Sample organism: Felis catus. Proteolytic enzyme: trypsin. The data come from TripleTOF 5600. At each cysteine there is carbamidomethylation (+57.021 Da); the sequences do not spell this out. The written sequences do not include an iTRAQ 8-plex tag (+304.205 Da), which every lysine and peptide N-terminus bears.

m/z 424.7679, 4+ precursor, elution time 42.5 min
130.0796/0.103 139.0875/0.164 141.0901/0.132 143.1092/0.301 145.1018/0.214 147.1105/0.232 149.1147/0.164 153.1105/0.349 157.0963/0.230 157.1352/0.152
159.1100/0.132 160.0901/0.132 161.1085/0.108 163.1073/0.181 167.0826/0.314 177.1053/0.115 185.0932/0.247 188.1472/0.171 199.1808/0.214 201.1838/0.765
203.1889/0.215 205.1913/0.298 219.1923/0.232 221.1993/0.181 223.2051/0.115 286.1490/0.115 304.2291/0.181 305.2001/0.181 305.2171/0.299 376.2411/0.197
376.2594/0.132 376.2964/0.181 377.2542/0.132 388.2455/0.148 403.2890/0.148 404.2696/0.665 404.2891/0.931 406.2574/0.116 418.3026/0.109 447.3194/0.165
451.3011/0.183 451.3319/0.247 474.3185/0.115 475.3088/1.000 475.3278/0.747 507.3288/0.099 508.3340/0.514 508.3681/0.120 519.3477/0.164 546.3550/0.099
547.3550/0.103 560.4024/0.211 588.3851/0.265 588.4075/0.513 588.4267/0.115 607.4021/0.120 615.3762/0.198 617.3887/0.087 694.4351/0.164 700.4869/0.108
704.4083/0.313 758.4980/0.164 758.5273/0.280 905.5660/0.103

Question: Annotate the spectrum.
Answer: 508.3340 = y_2+ | 607.4021 = y_3+ | 694.4351 = y_4+ | 404.2696 = b_1+ | 475.3088 = b_2+ | 588.4075 = b_3+ | 758.4980 = b_5+ | 905.5660 = b_6+ | 447.3194 = a_2+ | 560.4024 = a_3+

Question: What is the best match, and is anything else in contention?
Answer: VALIGFPSVGK (0.99)

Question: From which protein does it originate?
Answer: OBG-type G domain-containing protein (DRG2, A0ABI8A7S1), residues 65 to 75.

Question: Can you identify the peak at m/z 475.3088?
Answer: For m/z 475.3088, the assignment is b_2+: the first 2 residues (VA), charge 1+.